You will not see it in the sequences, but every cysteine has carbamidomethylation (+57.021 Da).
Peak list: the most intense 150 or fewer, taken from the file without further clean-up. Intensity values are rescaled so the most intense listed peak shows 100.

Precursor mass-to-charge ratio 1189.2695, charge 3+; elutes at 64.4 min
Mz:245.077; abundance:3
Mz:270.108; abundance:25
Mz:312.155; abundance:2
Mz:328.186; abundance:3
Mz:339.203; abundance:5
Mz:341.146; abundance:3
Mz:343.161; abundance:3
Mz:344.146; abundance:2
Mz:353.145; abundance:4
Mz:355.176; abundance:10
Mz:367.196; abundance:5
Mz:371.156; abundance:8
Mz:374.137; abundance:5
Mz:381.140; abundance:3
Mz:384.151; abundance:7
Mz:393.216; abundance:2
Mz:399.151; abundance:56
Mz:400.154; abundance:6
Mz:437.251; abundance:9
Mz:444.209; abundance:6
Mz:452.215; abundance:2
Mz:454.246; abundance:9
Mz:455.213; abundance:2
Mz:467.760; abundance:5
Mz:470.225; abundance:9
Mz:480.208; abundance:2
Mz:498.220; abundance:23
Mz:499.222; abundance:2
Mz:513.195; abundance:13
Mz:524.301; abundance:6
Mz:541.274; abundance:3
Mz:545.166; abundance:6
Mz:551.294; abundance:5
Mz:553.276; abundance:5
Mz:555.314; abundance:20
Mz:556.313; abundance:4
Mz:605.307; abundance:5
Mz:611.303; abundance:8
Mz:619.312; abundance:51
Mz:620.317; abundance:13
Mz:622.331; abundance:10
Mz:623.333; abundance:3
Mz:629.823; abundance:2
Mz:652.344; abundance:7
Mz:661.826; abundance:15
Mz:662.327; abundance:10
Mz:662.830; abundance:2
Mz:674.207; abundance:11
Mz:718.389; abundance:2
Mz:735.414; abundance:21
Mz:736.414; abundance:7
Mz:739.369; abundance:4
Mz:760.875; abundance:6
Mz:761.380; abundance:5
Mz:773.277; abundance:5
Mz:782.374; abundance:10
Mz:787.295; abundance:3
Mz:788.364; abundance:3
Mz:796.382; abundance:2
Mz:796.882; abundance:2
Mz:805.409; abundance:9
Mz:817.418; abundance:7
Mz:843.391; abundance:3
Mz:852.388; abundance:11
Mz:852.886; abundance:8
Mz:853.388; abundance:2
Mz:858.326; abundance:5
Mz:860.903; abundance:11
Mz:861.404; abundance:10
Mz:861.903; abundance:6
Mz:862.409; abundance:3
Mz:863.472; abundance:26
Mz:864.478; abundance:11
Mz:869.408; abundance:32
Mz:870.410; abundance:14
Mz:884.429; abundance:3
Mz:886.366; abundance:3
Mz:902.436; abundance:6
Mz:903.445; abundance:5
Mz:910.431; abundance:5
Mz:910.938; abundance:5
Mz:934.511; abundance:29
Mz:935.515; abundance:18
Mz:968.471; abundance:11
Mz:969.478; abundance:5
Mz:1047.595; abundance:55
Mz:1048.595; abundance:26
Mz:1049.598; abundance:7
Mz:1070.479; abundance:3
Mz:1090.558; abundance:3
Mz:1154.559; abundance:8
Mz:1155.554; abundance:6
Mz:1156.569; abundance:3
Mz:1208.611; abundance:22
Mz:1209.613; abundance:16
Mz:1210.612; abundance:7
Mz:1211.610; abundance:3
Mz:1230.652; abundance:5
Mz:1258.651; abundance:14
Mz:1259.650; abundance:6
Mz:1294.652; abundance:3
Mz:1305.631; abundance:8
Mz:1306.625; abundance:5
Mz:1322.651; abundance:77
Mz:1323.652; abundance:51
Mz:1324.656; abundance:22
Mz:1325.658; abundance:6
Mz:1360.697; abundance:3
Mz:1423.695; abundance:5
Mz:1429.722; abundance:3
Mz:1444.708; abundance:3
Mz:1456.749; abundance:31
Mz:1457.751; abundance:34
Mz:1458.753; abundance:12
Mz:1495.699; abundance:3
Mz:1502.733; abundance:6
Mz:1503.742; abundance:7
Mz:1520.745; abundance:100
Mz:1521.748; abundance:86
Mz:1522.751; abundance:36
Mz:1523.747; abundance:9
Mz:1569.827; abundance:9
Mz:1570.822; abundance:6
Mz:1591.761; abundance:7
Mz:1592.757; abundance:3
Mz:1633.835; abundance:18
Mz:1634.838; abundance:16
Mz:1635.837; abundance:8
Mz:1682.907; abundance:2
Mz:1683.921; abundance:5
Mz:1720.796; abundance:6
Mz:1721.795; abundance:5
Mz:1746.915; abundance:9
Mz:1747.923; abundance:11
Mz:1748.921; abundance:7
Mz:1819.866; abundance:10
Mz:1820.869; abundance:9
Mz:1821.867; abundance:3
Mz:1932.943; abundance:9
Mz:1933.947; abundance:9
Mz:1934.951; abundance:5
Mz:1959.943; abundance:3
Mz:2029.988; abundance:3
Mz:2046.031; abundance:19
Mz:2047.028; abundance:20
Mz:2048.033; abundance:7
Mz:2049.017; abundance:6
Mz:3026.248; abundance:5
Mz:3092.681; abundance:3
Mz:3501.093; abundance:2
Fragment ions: 393.22 [y3] | 619.31 [y5] | 782.37 [y6] | 869.41 [y7] | 968.47 [y8] | 1154.56 [y9] | 1423.70 [y12] | 1520.75 [y13] | 760.88 [y13^2] | 1633.84 [y14] | 817.42 [y14^2] | 1746.92 [y15] | 437.25 [b4] | 551.29 [b5] | 622.33 [b6] | 735.41 [b7] | 863.47 [b8] | 934.51 [b9] | 467.76 [b9^2] | 1047.60 [b10] | 524.30 [b10^2] | 1322.65 [b12] | 661.83 [b12^2] | 1591.76 [b15] | 796.38 [b15^2] | 1720.80 [b16] | 860.90 [b16^2] | 1819.87 [b17] | 910.43 [b17^2] | 1932.94 [b18] | 2046.03 [b19] | 555.31 [y5-CH4SO] | 805.41 [y7-CH4SO] | 852.39 [y7-NH3] | 1090.56 [y9-CH4SO] | 1258.65 [y11-CH4SO] | 1456.75 [y13-CH4SO] | 1502.73 [y13-H2O] | 1569.83 [y14-CH4SO] | 1682.91 [y15-CH4SO] | 605.31 [b6-NH3] | 718.39 [b7-NH3] | 1305.63 [b12-NH3] | 1294.65 [a12] | 245.08 [internal DE] | 270.11 [internal N[+0.9840]PG] | 344.15 [internal DEV] | 355.18 [internal PAW] | 367.20 [internal PTPA] | 374.14 [internal PEM[+15.9949]] | 399.15 [internal PGDE] | 454.25 [internal PAWV] | 498.22 [internal PGDEV] | 541.27 [internal PAWVS] | 553.28 [internal PTPAW] | 611.30 [internal PGDEVI] | 652.34 [internal PTPAWV] | 400.15 [internal PGDE M+1] | 499.22 [internal PGDEV M+1] | 556.31 [y5-CH4SO M+1] | 620.32 [y5 M+1] | 623.33 [b6 M+1] | 662.33 [b12^2 M+1] | 662.83 [b12^2 M+2] | 736.41 [b7 M+1] | 761.38 [y13^2 M+1] | 796.88 [b15^2 M+1] | 853.39 [y7-NH3 M+1] | 861.40 [b16^2 M+1] | 861.90 [b16^2 M+2] | 862.41 [b16^2 M+3] | 864.48 [b8 M+1] | 870.41 [y7 M+1] | 910.94 [b17^2 M+1] | 935.52 [b9 M+1] | 969.48 [y8 M+1] | 1048.60 [b10 M+1] | 1049.60 [b10 M+2] | 1155.55 [y9 M+1] | 1259.65 [y11-CH4SO M+1] | 1306.63 [b12-NH3 M+1] | 1323.65 [b12 M+1] | 1324.66 [b12 M+2] | 1325.66 [b12 M+3] | 1457.75 [y13-CH4SO M+1] | 1458.75 [y13-CH4SO M+2] | 1503.74 [y13-H2O M+1] | 1521.75 [y13 M+1] | 1522.75 [y13 M+2] | 1523.75 [y13 M+3] | 1570.82 [y14-CH4SO M+1] | 1592.76 [b15 M+1] | 1634.84 [y14 M+1] | 1635.84 [y14 M+2] | 1721.80 [b16 M+1] | 1747.92 [y15 M+1] | 1748.92 [y15 M+2] | 1820.87 [b17 M+1] | 1821.87 [b17 M+2] | 1933.95 [b18 M+1] | 1934.95 [b18 M+2] | 2047.03 [b19 M+1] | 2048.03 [b19 M+2]
Candidate peptides:
1. HSLVNALQAICN[+0.9840]PGDEVIIPTPAWVSYPEM[+15.9949]VK, 95%
Modifications: deamidation on N12 and oxidation on M30; Matched intensity: 86%; Bonds covered: 20 of 31; Protein: Aminotransferase (Cthe_0755, A3DDG1); Position in protein: 101-132; Residues whose order the peaks leave open: H1-V4, C11-N12, P13-D15, T21-A23, P28-E29, M30-K32

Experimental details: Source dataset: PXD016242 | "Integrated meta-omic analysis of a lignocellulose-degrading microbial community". Experimental condition: organism: SEM1b microbial consortium (Ruminiclostridium thermocellum, Coprothermobacter proteolyticus, Methanothermobacter thermautotrophicus and others); material: cells from culture; medium: spruce cellulose medium; time: 23 h. Digest: trypsin. Instrument and fragmentation method: Q Exactive, HCD.